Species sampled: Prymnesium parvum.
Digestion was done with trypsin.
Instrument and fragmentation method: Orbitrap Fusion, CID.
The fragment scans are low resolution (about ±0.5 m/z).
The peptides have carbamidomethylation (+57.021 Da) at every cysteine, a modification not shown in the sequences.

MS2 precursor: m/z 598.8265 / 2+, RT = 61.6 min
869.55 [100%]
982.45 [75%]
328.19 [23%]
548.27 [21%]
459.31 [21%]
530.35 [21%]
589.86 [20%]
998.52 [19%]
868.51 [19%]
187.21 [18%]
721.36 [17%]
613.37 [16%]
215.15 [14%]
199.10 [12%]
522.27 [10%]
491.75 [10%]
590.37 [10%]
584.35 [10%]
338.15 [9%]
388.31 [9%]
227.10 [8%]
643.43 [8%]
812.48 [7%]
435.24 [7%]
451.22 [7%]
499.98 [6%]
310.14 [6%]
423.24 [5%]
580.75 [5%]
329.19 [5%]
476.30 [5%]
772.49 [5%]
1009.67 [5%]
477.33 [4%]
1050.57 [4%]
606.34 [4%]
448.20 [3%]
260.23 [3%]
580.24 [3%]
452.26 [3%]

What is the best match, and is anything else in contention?
TPEPELAAQLK
Confidence in the match: 99%

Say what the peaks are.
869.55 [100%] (y8)
982.45 [75%] (n/a)
328.19 [23%] (b3)
548.27 [21%] (y10²⁺)
459.31 [21%] (y4)
530.35 [21%] (y5)
589.86 [20%] (prec-H2O²⁺)
998.52 [19%] (y9)
868.51 [19%] (n/a)
187.21 [18%] (n/a)
721.36 [17%] (n/a)
613.37 [16%] (n/a)
215.15 [14%] (n/a)
199.10 [12%] (b2)
522.27 [10%] (n/a)
491.75 [10%] (n/a)
590.37 [10%] (n/a)
584.35 [10%] (n/a)
338.15 [9%] (n/a)
388.31 [9%] (y3)
227.10 [8%] (n/a)
643.43 [8%] (y6)
812.48 [7%] (n/a)
435.24 [7%] (y8²⁺)
451.22 [7%] (n/a)
499.98 [6%] (y9²⁺)
310.14 [6%] (b3-H2O)
423.24 [5%] (n/a)
580.75 [5%] (n/a)
329.19 [5%] (n/a)
476.30 [5%] (n/a)
772.49 [5%] (y7)
1009.67 [5%] (n/a)
477.33 [4%] (n/a)
1050.57 [4%] (b10)
606.34 [4%] (n/a)
448.20 [3%] (n/a)
260.23 [3%] (y2)
580.24 [3%] (n/a)
452.26 [3%] (n/a)

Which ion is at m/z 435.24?
Ion y8²⁺ is the peak at m/z 435.24: the last 8 residues (PELAAQLK), charge 2+.

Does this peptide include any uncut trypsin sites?
Missed sites: 0.

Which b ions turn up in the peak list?
b2, b3 and b10.

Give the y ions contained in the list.
y2, y3, y4, y5, y6, y7, y8, y9 and y10.